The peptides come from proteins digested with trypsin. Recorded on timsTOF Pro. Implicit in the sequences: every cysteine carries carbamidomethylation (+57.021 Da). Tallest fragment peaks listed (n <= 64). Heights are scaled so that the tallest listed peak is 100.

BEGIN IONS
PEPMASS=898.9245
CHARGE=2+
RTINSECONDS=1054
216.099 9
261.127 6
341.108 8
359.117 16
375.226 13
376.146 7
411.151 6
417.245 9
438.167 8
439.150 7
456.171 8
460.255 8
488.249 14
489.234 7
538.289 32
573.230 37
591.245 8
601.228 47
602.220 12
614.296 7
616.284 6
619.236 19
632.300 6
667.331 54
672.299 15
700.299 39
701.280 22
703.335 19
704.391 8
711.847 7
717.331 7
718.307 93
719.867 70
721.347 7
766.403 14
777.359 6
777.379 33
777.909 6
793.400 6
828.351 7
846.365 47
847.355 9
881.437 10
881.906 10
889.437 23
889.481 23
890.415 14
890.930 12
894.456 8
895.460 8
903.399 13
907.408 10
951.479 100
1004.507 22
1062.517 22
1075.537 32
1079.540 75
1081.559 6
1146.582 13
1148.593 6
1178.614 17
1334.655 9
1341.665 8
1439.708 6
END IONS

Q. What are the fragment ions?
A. 951.479 y8; 718.307 b6; 1079.540 y9; 719.867 y12++; 667.331 y5; 846.365 b7; 601.228 b5-H2O; 700.299 b6-H2O; 777.379 y13++; 538.289 y4; 1062.517 y9-NH3; 701.280 b6-NH3; 619.236 b5; 1178.614 y10; 359.117 b3; 488.249 int PYVQ; 766.403 y6; 890.415 precursor-NH3++; 375.226 y3; 216.099 a2; 591.245 a5; 895.460 y7 isotope; 456.171 b4; 438.167 b4-H2O; 894.456 y7; 341.108 b3-H2O; 1341.665 y11; 439.150 b4-NH3; 828.351 b7-H2O

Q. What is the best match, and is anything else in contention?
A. ENDPYVQGQVEYLDK
Match probability: 0.99
Alternatives: none in contention

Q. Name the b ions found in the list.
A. b3, b4, b5, b6 and b7.